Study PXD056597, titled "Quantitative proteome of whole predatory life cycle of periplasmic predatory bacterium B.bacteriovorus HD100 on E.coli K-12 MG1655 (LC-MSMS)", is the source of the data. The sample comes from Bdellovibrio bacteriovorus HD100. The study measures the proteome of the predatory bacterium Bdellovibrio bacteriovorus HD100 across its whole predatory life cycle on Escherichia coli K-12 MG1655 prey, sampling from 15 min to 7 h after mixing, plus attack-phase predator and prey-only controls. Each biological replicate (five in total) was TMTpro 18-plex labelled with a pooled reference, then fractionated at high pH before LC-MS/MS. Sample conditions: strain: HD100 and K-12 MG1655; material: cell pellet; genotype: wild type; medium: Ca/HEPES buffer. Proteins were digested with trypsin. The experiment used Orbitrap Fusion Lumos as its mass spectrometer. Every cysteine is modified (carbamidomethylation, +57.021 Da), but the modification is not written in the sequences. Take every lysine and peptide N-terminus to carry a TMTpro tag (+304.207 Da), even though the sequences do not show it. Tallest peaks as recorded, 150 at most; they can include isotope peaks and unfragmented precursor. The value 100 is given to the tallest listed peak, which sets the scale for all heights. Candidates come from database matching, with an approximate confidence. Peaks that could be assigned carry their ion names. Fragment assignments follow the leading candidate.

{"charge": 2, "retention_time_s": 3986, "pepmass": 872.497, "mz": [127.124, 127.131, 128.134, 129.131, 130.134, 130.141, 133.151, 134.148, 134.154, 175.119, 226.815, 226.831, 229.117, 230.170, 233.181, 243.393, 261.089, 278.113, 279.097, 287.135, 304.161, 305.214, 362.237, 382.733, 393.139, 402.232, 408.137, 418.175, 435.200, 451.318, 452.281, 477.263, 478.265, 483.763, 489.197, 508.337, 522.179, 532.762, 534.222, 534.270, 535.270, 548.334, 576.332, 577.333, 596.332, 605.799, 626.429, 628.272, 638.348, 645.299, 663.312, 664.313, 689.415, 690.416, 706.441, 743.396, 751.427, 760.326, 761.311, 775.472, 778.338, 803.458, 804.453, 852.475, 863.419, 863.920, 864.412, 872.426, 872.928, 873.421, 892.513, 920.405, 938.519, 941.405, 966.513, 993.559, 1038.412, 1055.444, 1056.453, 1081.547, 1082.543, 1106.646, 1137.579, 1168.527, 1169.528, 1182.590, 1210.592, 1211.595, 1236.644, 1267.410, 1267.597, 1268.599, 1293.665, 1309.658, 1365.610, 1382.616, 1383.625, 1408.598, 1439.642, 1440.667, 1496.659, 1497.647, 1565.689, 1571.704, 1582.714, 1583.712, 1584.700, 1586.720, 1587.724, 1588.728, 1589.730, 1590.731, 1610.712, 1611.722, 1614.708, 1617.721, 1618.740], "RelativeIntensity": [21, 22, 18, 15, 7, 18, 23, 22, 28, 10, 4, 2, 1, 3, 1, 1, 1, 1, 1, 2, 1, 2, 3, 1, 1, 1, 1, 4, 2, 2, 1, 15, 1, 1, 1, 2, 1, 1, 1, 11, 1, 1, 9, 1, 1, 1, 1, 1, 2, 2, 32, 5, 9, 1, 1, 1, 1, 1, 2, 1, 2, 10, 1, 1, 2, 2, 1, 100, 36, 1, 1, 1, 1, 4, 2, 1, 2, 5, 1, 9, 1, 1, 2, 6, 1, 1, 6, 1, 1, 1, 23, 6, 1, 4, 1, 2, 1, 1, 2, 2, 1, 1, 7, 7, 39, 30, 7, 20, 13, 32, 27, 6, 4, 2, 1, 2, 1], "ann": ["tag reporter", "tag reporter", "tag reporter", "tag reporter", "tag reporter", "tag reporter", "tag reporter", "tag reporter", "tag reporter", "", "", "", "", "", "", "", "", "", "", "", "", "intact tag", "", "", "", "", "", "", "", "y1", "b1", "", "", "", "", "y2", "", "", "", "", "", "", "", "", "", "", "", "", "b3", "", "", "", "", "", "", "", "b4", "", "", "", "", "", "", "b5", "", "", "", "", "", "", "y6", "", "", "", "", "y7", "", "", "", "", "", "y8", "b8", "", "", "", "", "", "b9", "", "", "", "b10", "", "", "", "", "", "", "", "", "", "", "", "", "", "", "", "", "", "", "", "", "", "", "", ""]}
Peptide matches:
#1 FADLTGNNVGK 90%
Modifications: only the fixed ones | Precursor neutral mass: 1742.979 Da
Likely interfering peptide: GDVLNYDEVMER/2 at m/z 872.43, with 175.12 (y1); 304.16 (y2); 435.20 (y3); 477.26 (b2); 534.27 (y4); 576.33 (b3); 663.31 (y5); 689.42 (b4); 778.34 (y6); 803.46 (b5); 941.41 (y7); 966.51 (b6); 1055.44 (y8); 1081.55 (b7); 1168.53 (y9); 1210.59 (b8); 1267.60 (y10); 1309.66 (b9); 1382.62 (y11)